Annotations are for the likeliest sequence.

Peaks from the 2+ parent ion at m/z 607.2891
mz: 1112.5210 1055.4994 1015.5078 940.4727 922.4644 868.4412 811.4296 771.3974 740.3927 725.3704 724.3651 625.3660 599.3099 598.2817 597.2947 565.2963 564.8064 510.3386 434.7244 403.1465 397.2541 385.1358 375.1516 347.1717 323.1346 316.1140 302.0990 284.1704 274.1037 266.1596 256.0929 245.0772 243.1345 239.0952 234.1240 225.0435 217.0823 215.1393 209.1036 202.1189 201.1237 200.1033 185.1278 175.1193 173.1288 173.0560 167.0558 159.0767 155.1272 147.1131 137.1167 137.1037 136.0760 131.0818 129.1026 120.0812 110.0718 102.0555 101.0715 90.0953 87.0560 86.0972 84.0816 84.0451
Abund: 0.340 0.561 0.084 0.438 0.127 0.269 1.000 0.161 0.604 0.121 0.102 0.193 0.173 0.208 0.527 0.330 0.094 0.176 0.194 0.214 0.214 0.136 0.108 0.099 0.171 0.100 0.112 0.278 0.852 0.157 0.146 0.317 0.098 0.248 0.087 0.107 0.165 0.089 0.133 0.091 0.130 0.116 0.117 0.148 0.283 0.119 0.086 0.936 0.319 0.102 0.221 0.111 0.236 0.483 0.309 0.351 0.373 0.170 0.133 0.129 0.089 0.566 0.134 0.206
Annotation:
155.1272,y1 +K[+8.0142]
284.1704,y2 +E
397.2541,y3 +L
510.3386,y4 +L
625.3660,y5 +D
740.3927,y6 +D
811.4296,y7 +A
940.4727,y8 +E
1055.4994,y9 +D
1112.5210,y10 +G
159.0767,b2 +TG
274.1037,b3 +D
403.1465,b4 +E
137.1167,y1-H2O
266.1596,y2-H2O
922.4644,y8-H2O
256.0929,b3-H2O
385.1358,b4-H2O
131.0818,a2
375.1516,a4
598.2817,p-H2O++
173.0560,int(GD)
215.1393,int(LE-CO)
217.0823,int(DE-CO)
243.1345,int(LE)
245.0772,int(DE)
302.0990,int(GDE)
316.1140,int(DEA)
84.0451,E-H2O immonium
86.0972,L/I immonium
102.0555,E immonium
Possible peptides: {"TGDEADDLLEK[+8.0142]": "almost certain"}
Modifications: a heavy SILAC label on K11 | Calculated monoisotopic mass: 1212.5601 Da | Error: +2.9 ppm | Cleavages seen: 10 of 10 | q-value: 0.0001 | From protein: Nuclear pore complex protein Nup50 (Nup50, Q7K0D8) | Species: Drosophila melanogaster | Observed mass: 1212.564 Da | Stretches of unproven order: none

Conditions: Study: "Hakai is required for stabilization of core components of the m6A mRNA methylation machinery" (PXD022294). The material is from Drosophila melanogaster. Conditions of this sample: strain: S2R+; material: cells; silac mix: Hakai knockdown (heavy) vs lacZ control knockdown (light), forward. The digest was prepared with trypsin. MS instrument: Q Exactive Plus | fragmentation: HCD.